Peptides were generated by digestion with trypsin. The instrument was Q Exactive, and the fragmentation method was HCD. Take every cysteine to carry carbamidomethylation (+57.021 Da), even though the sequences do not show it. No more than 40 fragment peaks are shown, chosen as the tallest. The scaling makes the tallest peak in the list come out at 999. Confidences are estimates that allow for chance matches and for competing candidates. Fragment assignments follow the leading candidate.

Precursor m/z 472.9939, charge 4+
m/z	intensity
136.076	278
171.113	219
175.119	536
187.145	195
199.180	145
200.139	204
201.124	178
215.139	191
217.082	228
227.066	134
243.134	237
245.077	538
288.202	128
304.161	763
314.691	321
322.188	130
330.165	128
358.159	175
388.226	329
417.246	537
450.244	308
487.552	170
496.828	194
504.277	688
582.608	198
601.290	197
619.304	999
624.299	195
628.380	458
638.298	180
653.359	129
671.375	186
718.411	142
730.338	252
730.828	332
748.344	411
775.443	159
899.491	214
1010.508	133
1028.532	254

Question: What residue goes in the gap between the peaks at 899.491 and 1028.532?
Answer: The gap amounts to 129.041; the matching residue is glutamate (E) at residue mass 129.043.

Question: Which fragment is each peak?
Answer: 175.119 y1 +R | 304.161 y2 +E | 417.246 y3 +L | 504.277 y4 +S | 619.304 y5 +D | 748.344 y6 +E | 200.139 b2 +AK | 671.375 b6 | 899.491 b8 +LD | 450.244 b8++ | 1028.532 b9 +E | 601.290 y5-H2O | 730.338 y6-H2O | 653.359 b6-H2O | 1010.508 b9-H2O | 187.145 int(TL-CO) | 201.124 int(SL) | 215.139 int(TL) | 217.082 int(DE-CO) | 227.066 int(DE-H2O) | 243.134 int(LE) | 245.077 int(DE) | 330.165 int(TLD) | 358.159 int(LDE)

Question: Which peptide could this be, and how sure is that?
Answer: AKLEQTLDELEDSLER
Confidence: high, 99%
Other possibilities: none found

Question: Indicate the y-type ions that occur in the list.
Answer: y1, y2, y3, y4, y5 and y6.